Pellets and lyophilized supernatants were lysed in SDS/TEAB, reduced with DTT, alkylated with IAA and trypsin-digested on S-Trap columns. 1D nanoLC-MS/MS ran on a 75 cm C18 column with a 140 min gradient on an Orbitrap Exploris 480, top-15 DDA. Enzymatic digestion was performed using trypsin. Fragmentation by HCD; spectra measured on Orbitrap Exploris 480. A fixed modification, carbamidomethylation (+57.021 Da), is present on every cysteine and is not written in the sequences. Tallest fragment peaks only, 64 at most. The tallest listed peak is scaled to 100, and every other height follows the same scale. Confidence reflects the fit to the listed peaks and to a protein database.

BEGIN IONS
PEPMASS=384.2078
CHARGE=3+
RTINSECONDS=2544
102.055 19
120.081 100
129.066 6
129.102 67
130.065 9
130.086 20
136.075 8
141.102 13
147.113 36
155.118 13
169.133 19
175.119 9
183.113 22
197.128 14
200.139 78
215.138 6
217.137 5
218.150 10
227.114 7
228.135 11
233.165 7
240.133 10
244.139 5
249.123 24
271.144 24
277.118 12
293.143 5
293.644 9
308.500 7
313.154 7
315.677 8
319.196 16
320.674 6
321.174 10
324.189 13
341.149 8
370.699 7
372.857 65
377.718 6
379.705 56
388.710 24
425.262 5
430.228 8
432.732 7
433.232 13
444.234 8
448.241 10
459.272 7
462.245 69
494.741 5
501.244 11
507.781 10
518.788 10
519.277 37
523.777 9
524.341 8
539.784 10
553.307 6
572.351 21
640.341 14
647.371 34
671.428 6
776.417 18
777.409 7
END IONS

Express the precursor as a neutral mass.
1149.602 Da, the result of (m/z minus 1.00728) times 3.

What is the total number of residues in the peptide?
A total of 10 residues.

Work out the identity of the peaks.
147.113: y1, 218.150: y2, 319.196: y3, 448.241: y4, 519.277: y5, 647.371: y6, 324.189: y6(2+), 776.417: y7, 388.710: y7(2+), 462.245: y8(2+), 308.500: y8(3+), 518.788: y9(2+), 228.135: b2, 129.102: y1-H2O, 130.086: y1-NH3, 430.228: y4-H2O, 315.677: y6-NH3(2+), 379.705: y7-H2O(2+), 200.139: a2, 249.123: internal FE-CO, 277.118: internal FE, 102.055: immonium E, 120.081: immonium F

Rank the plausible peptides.
NLFEKAETAK
How sure: very high